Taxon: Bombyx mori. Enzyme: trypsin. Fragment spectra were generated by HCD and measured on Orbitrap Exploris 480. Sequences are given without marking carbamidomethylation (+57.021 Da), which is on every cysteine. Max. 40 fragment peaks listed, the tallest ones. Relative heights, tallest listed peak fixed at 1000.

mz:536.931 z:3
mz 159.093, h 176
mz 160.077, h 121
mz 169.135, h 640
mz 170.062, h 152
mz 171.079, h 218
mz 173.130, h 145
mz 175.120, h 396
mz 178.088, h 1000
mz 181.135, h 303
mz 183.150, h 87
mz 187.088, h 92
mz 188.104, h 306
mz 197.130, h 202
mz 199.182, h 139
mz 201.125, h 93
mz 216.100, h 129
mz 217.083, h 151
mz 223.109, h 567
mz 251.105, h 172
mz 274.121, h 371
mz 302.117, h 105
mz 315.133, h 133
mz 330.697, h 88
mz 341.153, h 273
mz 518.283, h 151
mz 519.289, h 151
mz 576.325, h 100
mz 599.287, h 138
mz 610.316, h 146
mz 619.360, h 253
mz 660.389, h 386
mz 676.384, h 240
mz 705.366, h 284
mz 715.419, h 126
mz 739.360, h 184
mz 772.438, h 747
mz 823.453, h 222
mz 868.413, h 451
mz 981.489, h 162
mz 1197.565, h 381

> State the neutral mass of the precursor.
1607.771 Da, found by subtracting 1.00728 from the m/z and multiplying the difference by 3.

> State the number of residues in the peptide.
13 residues.

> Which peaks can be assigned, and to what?
y1 (175.120), y4 (610.316), y5 (739.360), y7 (981.489), y9 (1197.565), y9²⁺ (599.287), b2 (216.100), a2 (188.104)

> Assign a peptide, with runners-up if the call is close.
NTPVSEIEECFKR (0.99)

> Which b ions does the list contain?
b2.

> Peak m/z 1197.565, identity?
m/z 1197.565 = y9; the last 9 residues (SEIEECFKR), charge 1+.

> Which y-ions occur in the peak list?
y1, y4, y5, y7 and y9.